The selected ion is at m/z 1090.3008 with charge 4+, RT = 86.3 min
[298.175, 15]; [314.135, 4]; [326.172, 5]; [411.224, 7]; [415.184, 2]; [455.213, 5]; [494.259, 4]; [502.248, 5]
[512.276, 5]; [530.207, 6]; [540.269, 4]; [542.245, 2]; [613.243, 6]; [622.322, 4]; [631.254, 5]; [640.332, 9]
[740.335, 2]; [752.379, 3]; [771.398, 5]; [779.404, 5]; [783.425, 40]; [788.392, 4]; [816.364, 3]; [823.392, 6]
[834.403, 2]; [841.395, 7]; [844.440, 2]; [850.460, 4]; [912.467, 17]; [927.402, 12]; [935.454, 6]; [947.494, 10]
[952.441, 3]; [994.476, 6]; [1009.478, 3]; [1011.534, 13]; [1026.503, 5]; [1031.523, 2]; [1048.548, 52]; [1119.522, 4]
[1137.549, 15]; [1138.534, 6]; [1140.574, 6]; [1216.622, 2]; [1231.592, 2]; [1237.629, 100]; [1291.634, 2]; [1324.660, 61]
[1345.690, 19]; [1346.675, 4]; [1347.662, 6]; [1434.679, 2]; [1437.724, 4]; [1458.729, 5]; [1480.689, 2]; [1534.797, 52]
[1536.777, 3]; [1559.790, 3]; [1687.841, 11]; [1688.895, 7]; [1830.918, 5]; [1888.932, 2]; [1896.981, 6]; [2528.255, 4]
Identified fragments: y4 at 502.248, y7 +PAI at 783.425, y8 +E at 912.467, y9 +V at 1011.534, y10 +E at 1140.574, y11 +P at 1237.629, y12 +S at 1324.660, y13 +I at 1437.724, y14 +P at 1534.797, y17 +PAQ at 1830.918, b5 at 512.276, b7 +FE at 788.392, b8 +F at 935.454, b9 +L at 1048.548, b11 +PA at 1216.622, b12 +E at 1345.690, b14 +IT at 1559.790, b15 +Q at 1687.841, b15 2+ at 844.440, b23 at 2528.255, b9-NH3 at 1031.523, b14-H2O 2+ at 771.398, int LPS at 298.175, int DTP at 314.135, int PEV at 326.172, int LPAE at 411.224, int PSTE at 415.184, int PEVE at 455.213, int PSTED at 530.207, int PAIEE at 540.269, int PSTEDT at 631.254, int PAEITQ at 640.332
Match: TPANKFEFLPAEITQPLPSTEDTPAQPISPEVEPAIEEPK - fairly confident
Error: -3.5 ppm | Share of listed intensity explained: 76% | Backbone bonds with an ion: 18 of 39 | Source protein: GDP/GTP exchange factor Sec2 N-terminal domain-containing protein (SMACR_06807, A0A8S8ZLI4) | Residues the ladder does not order: T1-K5, F6-E7, P10-A11, I13-T14, P16-T23, P24-Q26, P34-I36, E37-K40

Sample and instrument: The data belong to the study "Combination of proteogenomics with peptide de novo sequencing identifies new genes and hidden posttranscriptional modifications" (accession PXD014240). The sample was obtained from Sordaria macrospora. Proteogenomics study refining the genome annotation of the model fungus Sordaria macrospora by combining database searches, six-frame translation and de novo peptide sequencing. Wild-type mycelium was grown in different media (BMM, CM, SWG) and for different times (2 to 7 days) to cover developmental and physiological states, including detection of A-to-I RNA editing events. The protease here was trypsin.